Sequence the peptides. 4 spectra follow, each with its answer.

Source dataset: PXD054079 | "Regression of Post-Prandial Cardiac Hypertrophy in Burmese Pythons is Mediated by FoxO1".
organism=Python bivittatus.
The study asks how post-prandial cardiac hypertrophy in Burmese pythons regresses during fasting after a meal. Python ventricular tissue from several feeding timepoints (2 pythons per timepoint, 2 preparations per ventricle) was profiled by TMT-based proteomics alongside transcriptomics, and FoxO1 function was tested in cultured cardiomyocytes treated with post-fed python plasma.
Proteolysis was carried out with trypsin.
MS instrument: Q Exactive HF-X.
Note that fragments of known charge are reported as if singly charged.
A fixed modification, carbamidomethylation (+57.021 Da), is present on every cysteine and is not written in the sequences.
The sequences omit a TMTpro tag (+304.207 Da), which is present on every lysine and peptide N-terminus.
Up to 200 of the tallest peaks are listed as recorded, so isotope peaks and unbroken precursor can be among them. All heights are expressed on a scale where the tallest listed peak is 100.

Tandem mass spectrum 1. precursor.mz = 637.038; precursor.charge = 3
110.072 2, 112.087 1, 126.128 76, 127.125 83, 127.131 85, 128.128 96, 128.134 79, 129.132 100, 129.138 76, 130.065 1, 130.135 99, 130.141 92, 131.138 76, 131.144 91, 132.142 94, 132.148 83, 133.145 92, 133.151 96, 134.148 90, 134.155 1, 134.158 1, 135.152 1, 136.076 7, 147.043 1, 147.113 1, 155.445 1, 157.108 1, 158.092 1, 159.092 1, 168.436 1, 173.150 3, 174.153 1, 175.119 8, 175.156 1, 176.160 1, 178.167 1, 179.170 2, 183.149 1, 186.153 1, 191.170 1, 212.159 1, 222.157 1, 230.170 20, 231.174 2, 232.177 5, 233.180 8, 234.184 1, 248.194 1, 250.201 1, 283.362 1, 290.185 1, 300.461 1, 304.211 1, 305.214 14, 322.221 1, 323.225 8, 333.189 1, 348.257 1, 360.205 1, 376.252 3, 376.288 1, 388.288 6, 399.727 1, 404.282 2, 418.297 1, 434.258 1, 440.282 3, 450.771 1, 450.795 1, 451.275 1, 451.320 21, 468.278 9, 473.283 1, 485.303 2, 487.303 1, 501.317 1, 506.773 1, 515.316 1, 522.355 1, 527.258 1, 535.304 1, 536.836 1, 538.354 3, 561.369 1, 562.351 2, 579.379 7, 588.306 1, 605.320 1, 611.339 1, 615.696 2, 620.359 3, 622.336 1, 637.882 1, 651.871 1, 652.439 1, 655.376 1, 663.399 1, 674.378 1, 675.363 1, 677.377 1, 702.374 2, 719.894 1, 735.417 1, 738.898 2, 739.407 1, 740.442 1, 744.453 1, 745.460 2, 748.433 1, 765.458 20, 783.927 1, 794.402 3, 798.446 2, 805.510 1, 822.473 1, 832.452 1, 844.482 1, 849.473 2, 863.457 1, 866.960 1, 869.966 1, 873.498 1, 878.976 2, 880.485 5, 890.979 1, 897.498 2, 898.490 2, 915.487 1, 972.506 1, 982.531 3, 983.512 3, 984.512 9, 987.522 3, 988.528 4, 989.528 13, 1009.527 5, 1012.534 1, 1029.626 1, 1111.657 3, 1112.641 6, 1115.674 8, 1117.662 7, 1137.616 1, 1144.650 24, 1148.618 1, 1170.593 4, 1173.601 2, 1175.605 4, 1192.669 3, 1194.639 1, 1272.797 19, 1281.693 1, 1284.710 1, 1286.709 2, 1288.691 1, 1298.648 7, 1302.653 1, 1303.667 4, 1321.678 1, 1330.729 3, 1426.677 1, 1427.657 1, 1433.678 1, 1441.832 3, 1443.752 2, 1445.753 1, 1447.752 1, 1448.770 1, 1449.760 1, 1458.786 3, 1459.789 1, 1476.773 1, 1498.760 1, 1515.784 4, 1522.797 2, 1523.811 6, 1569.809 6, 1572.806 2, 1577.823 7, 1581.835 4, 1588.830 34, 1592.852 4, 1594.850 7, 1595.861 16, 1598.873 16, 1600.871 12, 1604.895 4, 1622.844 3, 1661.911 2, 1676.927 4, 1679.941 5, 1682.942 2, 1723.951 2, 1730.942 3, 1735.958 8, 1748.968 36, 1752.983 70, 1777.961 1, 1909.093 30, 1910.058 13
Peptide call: YKEDWQK (confidence 99%)
Elemental formula: C70[13C]21H140N14[15N]6O23; Share of listed intensity explained: 74%; Neutral mass: 1908.092 Da; Order not shown by the fragments: none
Annotation: 126.128 is reporter; 127.125 is reporter; 127.131 is reporter; 128.128 is reporter; 128.134 is reporter; 129.132 is reporter; 129.138 is reporter; 130.135 is reporter; 130.141 is reporter; 131.138 is reporter; 131.144 is reporter; 132.142 is reporter; 132.148 is reporter; 133.145 is reporter; 133.151 is reporter; 134.148 is reporter; 134.155 is reporter; 134.158 is reporter; 135.152 is reporter; 136.076 is Imm-Y; 159.092 is Imm-W; 305.214 is whole tag; 440.282 is a1; 450.795 is b2++; 451.320 is y1; 468.278 is b1; 515.316 is b3++; 561.369 is y2-H2O; 562.351 is y2-NH3; 579.379 is y2; 748.433 is y3-NH3; 765.458 is y3; 863.457 is y4-NH3; 880.485 is y4; 1009.527 is y5; 1029.626 is b3; 1144.650 is b4; 1330.729 is b5; 1441.832 is y6; 1458.786 is b6; 1459.789 is b6 iso1; 1909.093 is parent

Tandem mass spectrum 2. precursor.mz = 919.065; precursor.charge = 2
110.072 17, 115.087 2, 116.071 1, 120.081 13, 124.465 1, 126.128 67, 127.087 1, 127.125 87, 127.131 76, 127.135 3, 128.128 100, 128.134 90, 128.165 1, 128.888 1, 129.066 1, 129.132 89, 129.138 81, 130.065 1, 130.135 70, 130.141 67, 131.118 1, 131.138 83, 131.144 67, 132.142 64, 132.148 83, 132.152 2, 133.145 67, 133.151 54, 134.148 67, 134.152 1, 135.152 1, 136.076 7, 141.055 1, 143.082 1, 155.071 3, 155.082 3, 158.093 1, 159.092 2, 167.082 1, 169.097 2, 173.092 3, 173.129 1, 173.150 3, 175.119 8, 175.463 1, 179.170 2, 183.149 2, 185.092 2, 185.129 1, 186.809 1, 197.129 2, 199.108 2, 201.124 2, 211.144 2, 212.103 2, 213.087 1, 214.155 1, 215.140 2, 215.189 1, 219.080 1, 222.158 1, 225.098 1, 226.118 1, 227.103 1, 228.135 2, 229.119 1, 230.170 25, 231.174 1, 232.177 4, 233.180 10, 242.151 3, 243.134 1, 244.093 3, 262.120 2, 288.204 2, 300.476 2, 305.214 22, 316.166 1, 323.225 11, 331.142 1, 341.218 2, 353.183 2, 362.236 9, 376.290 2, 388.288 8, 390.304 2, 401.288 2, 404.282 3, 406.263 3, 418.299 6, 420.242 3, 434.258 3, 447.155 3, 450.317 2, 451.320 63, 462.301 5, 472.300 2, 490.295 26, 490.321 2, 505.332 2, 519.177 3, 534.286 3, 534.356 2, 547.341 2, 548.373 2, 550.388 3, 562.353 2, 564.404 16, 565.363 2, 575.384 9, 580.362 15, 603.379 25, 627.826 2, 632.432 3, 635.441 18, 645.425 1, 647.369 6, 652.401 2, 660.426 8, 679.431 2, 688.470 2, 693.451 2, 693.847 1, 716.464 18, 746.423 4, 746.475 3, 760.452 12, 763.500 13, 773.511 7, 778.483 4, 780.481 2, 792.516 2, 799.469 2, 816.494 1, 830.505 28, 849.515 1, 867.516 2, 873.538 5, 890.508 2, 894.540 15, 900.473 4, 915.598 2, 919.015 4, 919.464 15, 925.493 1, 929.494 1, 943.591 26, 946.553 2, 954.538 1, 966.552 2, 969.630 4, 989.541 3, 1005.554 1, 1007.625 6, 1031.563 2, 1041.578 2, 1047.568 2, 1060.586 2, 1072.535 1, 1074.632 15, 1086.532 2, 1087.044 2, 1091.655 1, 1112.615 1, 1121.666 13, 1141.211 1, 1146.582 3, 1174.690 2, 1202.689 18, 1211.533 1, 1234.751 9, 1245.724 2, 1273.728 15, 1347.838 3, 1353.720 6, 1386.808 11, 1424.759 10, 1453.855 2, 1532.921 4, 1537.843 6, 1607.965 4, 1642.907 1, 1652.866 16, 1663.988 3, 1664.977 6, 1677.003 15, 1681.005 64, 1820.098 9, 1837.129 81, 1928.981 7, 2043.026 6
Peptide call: GQILNLMQALK (confidence 99%)
Elemental formula: C70[13C]14H147N17[15N]4O21S; Share of listed intensity explained: 76%; Neutral mass: 1836.115 Da; Order not shown by the fragments: none
Annotation: 126.128 is reporter; 127.125 is reporter; 127.131 is reporter; 127.135 is reporter; 128.128 is reporter; 128.134 is reporter; 129.132 is reporter; 129.138 is reporter; 130.135 is reporter; 130.141 is reporter; 131.138 is reporter; 131.144 is reporter; 132.142 is reporter; 132.148 is reporter; 132.152 is reporter; 133.145 is reporter; 133.151 is reporter; 134.148 is reporter; 134.152 is reporter; 135.152 is reporter; 185.129 is internal-AL; 214.155 is internal-QI-CO; 228.135 is internal-LN; 242.151 is internal-QI; 305.214 is whole tag; 331.142 is internal-MQA; 341.218 is internal-ILN; 362.236 is b1; 451.320 is y1; 462.301 is a2; 490.295 is b2; 564.404 is y2; 575.384 is a3; 603.379 is b3; 635.441 is y3; 688.470 is a4; 716.464 is b4; 746.475 is y4-NH3; 763.500 is y4; 830.505 is b5; 894.540 is y5; 915.598 is a6; 943.591 is b6; 1007.625 is y6; 1074.632 is b7; 1121.666 is y7; 1174.690 is a8; 1202.689 is b8; 1234.751 is y8; 1245.724 is a9; 1273.728 is b9; 1347.838 is y9; 1386.808 is b10; 1837.129 is parent

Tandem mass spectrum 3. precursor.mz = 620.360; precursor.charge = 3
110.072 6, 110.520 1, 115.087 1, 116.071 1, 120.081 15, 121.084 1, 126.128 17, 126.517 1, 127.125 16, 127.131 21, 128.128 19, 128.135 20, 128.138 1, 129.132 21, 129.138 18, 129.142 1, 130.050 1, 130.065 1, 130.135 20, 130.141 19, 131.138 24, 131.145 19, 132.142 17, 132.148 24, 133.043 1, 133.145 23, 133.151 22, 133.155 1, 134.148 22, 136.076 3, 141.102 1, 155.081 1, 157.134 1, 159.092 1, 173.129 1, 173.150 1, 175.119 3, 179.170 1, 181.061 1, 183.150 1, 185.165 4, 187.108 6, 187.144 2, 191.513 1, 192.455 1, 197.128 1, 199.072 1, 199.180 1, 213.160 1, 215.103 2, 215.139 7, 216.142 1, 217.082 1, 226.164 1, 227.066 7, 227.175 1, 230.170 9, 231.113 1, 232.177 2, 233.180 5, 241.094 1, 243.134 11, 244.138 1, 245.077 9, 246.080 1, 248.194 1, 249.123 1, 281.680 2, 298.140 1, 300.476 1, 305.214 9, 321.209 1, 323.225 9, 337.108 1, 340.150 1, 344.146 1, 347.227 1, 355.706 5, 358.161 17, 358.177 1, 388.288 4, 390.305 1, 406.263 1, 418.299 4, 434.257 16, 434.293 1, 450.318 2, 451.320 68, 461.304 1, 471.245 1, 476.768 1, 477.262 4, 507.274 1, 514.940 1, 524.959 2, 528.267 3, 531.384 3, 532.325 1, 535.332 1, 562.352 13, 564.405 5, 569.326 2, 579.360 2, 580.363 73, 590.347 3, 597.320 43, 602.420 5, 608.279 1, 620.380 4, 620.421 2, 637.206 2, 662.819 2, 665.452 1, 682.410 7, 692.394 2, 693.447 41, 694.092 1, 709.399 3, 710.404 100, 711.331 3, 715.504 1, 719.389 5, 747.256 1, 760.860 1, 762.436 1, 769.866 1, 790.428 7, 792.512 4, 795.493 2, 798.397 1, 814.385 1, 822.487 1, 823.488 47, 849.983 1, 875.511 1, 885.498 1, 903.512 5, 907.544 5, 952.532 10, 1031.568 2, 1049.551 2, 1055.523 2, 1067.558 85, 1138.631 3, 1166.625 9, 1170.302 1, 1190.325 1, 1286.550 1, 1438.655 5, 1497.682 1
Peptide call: EYLLEDVIEK (confidence 99%)
Elemental formula: C73[13C]14H141N13[15N]4O26; Share of listed intensity explained: 84%; Neutral mass: 1858.058 Da; Order not shown by the fragments: none
Annotation: 126.128 is reporter; 127.125 is reporter; 127.131 is reporter; 128.128 is reporter; 128.135 is reporter; 128.138 is reporter; 129.132 is reporter; 129.138 is reporter; 129.142 is reporter; 130.135 is reporter; 130.141 is reporter; 131.138 is reporter; 131.145 is reporter; 132.142 is reporter; 132.148 is reporter; 133.145 is reporter; 133.151 is reporter; 133.155 is reporter; 134.148 is reporter; 136.076 is Imm-Y; 185.165 is internal-VI-CO; 187.108 is internal-DV-CO; 199.180 is internal-LL-CO; 213.160 is internal-VI; 215.103 is internal-DV; 215.139 is internal-LE-CO; 216.142 is internal-LE-CO iso1; 217.082 is internal-ED-CO; 226.164 is y1++; 227.066 is internal-ED-H2O; 227.175 is internal-LL; 243.134 is internal-LE; 244.138 is internal-LE iso1; 245.077 is internal-ED; 246.080 is internal-ED iso1; 281.680 is y2-H2O++; 305.214 is whole tag; 340.150 is internal-LED-H2O; 344.146 is internal-EDV; 347.227 is y3++; 358.161 is internal-LED; 406.263 is a1; 434.257 is b1; 434.293 is y1-NH3; 451.320 is y1; 471.245 is internal-LLED; 562.352 is y2-H2O; 569.326 is a2; 580.363 is y2; 597.320 is b2; 682.410 is a3; 692.394 is b3-H2O; 693.447 is y3; 710.404 is b3; 792.512 is y4; 795.493 is a4; 823.488 is b4; 907.544 is y5; 952.532 is b5; 1049.551 is b6-H2O; 1067.558 is b6; 1138.631 is a7; 1166.625 is b7

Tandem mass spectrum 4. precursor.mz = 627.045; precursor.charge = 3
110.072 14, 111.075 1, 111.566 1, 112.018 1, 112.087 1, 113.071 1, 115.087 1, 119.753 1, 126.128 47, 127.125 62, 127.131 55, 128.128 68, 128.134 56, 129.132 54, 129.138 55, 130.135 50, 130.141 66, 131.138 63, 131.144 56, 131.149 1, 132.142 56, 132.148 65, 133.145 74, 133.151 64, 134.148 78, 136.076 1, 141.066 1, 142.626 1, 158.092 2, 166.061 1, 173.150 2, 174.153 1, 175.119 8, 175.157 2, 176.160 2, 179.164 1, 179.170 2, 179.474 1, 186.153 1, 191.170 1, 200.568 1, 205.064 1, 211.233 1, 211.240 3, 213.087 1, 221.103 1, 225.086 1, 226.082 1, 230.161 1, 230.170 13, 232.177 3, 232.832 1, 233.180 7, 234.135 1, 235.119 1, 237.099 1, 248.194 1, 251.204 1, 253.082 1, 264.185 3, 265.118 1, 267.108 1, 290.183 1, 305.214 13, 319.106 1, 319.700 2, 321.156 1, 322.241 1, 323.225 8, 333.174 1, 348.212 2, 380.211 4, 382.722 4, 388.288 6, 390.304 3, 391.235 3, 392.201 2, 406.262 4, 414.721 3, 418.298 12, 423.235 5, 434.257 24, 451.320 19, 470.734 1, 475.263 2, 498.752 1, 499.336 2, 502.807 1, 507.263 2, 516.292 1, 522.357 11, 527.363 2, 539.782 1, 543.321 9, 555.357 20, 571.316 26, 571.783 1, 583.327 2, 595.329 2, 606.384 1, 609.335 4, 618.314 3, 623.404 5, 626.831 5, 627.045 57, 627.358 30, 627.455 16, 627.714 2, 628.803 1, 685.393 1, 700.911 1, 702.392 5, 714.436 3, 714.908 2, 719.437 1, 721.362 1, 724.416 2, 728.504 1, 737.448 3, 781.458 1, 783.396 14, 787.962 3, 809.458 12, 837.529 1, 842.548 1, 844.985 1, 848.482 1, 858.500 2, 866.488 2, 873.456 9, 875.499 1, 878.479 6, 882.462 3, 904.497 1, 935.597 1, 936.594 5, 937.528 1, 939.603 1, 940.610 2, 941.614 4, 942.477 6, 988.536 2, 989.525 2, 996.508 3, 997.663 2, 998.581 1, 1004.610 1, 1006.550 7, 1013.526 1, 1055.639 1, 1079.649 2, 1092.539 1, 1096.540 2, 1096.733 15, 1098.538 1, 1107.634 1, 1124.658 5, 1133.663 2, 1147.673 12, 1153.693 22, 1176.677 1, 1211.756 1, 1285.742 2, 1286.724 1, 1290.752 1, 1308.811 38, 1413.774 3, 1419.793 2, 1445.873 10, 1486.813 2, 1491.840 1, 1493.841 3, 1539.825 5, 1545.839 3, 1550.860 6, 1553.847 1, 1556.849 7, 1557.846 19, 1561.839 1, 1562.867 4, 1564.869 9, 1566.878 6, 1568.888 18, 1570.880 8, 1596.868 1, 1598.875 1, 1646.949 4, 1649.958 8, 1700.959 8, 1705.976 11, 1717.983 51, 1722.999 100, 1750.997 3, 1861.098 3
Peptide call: EHPDVNKK (confidence 99%)
Elemental formula: C65[13C]21H142N16[15N]6O23; Share of listed intensity explained: 65%; Neutral mass: 1878.113 Da; Order not shown by the fragments: none
Annotation: 110.072 is Imm-H; 111.075 is Imm-H iso1; 126.128 is reporter; 127.125 is reporter; 127.131 is reporter; 128.128 is reporter; 128.134 is reporter; 129.132 is reporter; 129.138 is reporter; 130.135 is reporter; 130.141 is reporter; 131.138 is reporter; 131.144 is reporter; 131.149 is reporter; 132.142 is reporter; 132.148 is reporter; 133.145 is reporter; 133.151 is reporter; 134.148 is reporter; 305.214 is whole tag; 392.201 is b4++; 406.262 is a1; 434.257 is b1; 451.320 is y1; 498.752 is b6++; 499.336 is y3++; 543.321 is a2; 571.316 is b2; 606.384 is y5++; 627.045 is parent+++; 714.436 is y7-H2O++; 714.908 is b7++; 783.396 is b4; 858.500 is internal-PDVNK; 882.462 is b5; 996.508 is b6; 997.663 is y3; 1096.733 is y4; 1211.756 is y5; 1308.811 is y6; 1445.873 is y7